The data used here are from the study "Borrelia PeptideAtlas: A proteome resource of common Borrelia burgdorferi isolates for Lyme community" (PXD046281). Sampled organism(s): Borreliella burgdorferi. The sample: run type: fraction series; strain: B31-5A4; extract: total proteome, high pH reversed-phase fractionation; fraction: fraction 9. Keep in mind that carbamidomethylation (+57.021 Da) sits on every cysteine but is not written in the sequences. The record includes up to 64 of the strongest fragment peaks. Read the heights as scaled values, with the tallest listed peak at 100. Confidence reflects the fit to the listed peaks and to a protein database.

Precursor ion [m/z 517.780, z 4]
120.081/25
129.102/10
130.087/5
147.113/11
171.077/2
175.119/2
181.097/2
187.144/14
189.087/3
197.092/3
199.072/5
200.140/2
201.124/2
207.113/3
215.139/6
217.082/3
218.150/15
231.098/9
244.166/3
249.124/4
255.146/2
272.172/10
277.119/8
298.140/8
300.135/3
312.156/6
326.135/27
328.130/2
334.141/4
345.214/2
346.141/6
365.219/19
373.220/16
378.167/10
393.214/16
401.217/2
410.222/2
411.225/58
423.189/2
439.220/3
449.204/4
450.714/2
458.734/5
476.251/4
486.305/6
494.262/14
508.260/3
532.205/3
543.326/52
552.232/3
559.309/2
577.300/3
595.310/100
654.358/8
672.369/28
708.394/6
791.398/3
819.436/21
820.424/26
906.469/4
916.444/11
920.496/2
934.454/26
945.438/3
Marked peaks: -
Suggested sequence: unknown
Precursor neutral mass: 2067.091 Da